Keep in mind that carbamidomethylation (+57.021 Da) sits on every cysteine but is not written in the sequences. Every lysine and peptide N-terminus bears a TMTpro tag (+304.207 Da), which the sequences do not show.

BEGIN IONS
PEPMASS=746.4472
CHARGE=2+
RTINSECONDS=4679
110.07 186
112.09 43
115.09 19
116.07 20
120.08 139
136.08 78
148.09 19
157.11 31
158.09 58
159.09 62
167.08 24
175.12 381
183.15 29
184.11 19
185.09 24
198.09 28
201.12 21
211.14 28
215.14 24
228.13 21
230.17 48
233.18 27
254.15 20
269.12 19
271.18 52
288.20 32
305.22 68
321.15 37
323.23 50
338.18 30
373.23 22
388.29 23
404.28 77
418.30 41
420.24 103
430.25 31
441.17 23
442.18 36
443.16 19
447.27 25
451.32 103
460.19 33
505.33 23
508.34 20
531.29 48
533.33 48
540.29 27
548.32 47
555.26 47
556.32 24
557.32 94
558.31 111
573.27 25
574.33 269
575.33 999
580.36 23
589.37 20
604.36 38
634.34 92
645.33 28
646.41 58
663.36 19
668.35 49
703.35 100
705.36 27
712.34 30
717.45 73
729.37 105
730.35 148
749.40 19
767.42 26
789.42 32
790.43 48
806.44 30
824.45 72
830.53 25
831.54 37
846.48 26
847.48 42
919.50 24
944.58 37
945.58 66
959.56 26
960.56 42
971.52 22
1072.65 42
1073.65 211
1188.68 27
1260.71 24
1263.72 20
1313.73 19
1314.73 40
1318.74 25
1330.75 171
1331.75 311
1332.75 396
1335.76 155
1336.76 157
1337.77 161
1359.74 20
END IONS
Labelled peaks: 112.09 = imm R-NH3, 136.08 = imm Y, 157.11 = y1-H2O, 158.09 = y1-NH3, 175.12 = y1, 305.22 = tag ion, 321.15 = y2-NH3, 338.18 = y2, 420.24 = b1, 505.33 = a2, 531.29 = y4-NH3, 533.33 = b2, 548.32 = y4, 645.33 = y5-NH3, 646.41 = b3, 717.45 = b4, 830.53 = b5, 846.48 = y7, 944.58 = b6, 959.56 = y8, 1072.65 = y9
Possible identities:
1. DIIALNPLYR (firm)
Elemental formula: C63[13C]7H115N15[15N]2O18
Theoretical neutral mass: 1490.8782 Da
Precursor mass error: +1.1 ppm
Share of listed intensity explained: 18%
Cleavages seen: 8 of 9
From protein: Lon protease homolog, mitochondrial (LONP1, P36776)
Residues: 302-311
Precursor neutral mass: 1490.880 Da

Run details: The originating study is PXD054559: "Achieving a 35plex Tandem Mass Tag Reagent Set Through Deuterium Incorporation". Source species: Homo sapiens. The proteins were cleaved with trypsin. Precursor fragmentation: HCD.